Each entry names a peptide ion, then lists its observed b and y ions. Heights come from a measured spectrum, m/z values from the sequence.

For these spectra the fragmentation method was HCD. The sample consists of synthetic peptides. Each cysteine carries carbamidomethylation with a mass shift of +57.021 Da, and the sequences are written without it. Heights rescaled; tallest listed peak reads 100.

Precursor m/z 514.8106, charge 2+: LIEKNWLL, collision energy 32
132.102	57	y1
227.175	48	b2
245.186	18	y2
356.218	10	b3
392.721	8	b6++
484.313	8	b4
598.356	24	b5
673.403	16	y5
784.435	100	b6
802.446	59	y6
897.519	15	b7
915.530	14	y7

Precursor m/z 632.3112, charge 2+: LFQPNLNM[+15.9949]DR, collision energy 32
175.119	8	y1
261.160	23	b2
290.146	2	y2
389.218	8	b3
437.181	4	y3
438.206	17	y7++
551.224	15	y4
600.314	4	b5
664.308	5	y5
778.351	8	y6
875.404	100	y7
1003.463	9	y8
1150.531	1	y9

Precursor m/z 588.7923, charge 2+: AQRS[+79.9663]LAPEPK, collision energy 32
147.113	9	y1
200.103	1	b2
244.166	100	y2
356.204	5	b3
373.208	2	y3
470.261	20	y4
523.202	3	b4
541.298	6	y5
636.286	1	b5
654.382	2	y6
707.324	30	b6
804.376	1	b7
821.380	1	y7
933.419	42	b8

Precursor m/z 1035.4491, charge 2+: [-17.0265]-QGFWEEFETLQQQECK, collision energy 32
147.113	11	y1
307.143	39	y2
316.129	47	b3
436.186	19	y3
502.208	100	b4
564.245	24	y4
631.251	40	b5
692.303	27	y5
760.294	32	b6
820.362	32	y6
907.362	7	b7
933.446	23	y7
1034.494	36	y8
1163.536	25	y9
1310.604	32	y10
1439.647	12	y11
1568.690	8	y12

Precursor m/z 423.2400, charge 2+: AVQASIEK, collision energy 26
147.113	15	y1
171.113	36	b2
276.155	9	y2
299.171	12	b3
338.187	7	y6++
370.208	3	b4
387.721	8	y7++
389.239	2	y3
476.271	14	y4
547.309	42	y5
675.367	100	y6
774.436	3	y7

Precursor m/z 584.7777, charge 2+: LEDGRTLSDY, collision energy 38
182.081	77	y1
243.134	35	b2
297.108	27	y2
358.161	3	b3
384.140	4	y3
571.283	12	b5
672.331	14	b6
754.373	3	y6
785.415	9	b7
811.394	52	y7
872.447	8	b8
926.421	100	y8
987.474	28	b9
1055.464	45	y9

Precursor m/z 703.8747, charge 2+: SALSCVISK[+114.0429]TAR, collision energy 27
159.076	12	b2
175.119	10	y1
246.156	7	y2
272.160	20	b3
347.204	14	y3
359.193	16	b4
519.223	9	b5
524.782	12	y8++
568.298	28	y9++
589.342	17	y4
618.292	17	b6
624.840	31	y10++
660.359	2	y11++
676.374	80	y5
731.376	7	b7
789.458	100	y6
818.408	5	b8
888.526	54	y7
1048.557	52	y8
1060.546	4	b9
1135.589	69	y9
1232.630	3	b11
1248.673	9	y10

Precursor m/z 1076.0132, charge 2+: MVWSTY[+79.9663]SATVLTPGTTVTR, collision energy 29
175.119	2	y1
231.116	7	b2
276.167	2	y2
375.235	2	y3
417.195	10	b3
476.283	2	y4
504.228	6	b4
731.405	100	y7
832.452	59	y8
848.305	6	b6
935.337	1	b7
945.536	77	y9
960.959	2	y17++
1044.605	24	y10
1107.422	3	b9
1145.652	26	y11
1216.690	12	y12
1303.722	21	y13
1546.751	7	y14
1647.799	6	y15
1734.831	5	y16

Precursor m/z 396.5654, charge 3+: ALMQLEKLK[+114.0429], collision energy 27
185.128	49	b2
261.156	26	y1
372.734	3	y5++
374.240	28	y2
436.764	6	y6++
444.228	2	b4
502.335	25	y3
631.377	45	y4
686.354	3	b6
744.461	100	y5
872.520	14	y6